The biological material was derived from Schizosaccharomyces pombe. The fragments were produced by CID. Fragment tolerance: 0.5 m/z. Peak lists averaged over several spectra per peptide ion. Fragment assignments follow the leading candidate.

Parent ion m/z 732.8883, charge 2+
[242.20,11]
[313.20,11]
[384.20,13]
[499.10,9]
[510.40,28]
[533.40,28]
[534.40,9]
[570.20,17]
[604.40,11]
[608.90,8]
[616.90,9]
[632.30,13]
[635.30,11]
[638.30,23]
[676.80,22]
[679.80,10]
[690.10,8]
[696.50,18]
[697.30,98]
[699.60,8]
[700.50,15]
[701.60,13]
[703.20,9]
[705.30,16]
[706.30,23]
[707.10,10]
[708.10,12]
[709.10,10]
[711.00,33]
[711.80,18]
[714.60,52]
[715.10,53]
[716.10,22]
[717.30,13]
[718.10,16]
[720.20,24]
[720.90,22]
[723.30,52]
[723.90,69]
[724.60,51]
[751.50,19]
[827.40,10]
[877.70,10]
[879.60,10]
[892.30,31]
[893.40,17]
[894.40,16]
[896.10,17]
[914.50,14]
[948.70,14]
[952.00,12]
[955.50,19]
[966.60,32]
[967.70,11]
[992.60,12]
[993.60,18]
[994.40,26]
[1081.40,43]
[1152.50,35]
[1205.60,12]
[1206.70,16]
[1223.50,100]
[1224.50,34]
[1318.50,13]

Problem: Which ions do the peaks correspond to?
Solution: y4 at 510.40 | y5 at 638.30 | y6 at 751.50 | y7 at 879.60 | y8 at 966.60 | y9 at 1081.40 | y10 at 1152.50 | y11 at 1223.50 | b2 at 242.20 | b3 at 313.20 | b4 at 384.20 | b5 at 499.10 | b7 at 714.60 | b8 at 827.40 | b9 at 955.50 | b11 at 1205.60 | b12 at 1318.50 | y11-NH3 at 1206.70 | b7-NH3 at 697.30 | parent-H2O(2+) at 723.90 | y8+i at 967.70 | y11+i at 1224.50

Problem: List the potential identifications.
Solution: IQAADSQIQSYIK [0.99]

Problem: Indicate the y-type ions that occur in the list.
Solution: y4, y5, y6, y7, y8, y9, y10 and y11.

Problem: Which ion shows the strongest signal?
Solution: The ion y11 accounts for m/z 1223.50: the last 11 residues (AADSQIQSYIK), charge 1+.

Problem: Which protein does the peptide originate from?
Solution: Chromatin modification-related protein png1 (png1, O42871), residues 44 to 56.

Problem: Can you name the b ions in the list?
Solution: b2, b3, b4, b5, b7, b8, b9, b11 and b12.